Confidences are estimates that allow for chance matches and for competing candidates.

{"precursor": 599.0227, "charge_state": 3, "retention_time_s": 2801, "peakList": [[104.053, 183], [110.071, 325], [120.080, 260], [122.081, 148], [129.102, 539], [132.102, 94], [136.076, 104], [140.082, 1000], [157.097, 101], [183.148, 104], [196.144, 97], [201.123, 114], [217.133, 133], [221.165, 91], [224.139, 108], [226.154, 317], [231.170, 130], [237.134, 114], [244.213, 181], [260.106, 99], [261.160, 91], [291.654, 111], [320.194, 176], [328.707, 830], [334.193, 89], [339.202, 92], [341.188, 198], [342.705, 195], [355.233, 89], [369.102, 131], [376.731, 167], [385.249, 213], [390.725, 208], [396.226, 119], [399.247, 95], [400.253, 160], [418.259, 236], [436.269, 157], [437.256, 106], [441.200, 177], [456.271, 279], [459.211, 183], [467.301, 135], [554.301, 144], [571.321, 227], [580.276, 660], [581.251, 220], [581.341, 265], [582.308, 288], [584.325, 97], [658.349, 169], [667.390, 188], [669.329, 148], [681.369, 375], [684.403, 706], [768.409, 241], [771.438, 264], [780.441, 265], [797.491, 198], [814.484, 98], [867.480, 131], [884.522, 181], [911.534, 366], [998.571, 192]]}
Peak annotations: y1+ +L = 132.102, y2+ +V = 231.170, y4+ +HV = 467.301, y7+ +FSL = 814.484, y8+ +P = 911.534, y8++ = 456.271, y9+ +S = 998.571, b2++ +KK = 129.102, b5+ +ENA = 571.321, b6+ +I = 684.403, b6++ = 342.705, b7+ +I = 797.491, b7++ = 399.247, b8+ +S = 884.522, b5-NH3+ = 554.301, b6-NH3++ = 334.193, PFSLHV internal = 681.369, imm(H) = 110.071, imm(F) = 120.080
ID: KKENAIISPFSLHVVL (secure, 99%)
Chemical formula: C84H139N21O22; Theoretical neutral mass: 1794.0404 Da; Precursor mass error: +3.3 ppm; Intensity explained: 33%; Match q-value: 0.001; Protein: Serine protease inhibitor 3/4 isoform X1 (LOC103518206, A0A3Q0JCE8); Position in protein: 9-24; Taxon: Diaphorina citri; Residues the ladder does not order: E3-A5, F10-L12, H13-V14

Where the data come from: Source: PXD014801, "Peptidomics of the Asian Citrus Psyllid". The biological source of the sample is Diaphorina citri. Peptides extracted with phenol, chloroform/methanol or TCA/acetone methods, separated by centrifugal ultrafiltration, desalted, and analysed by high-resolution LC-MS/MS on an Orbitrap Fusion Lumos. Peptides analyzed as is, no protease digest. Analysis was carried out on Orbitrap Fusion Lumos.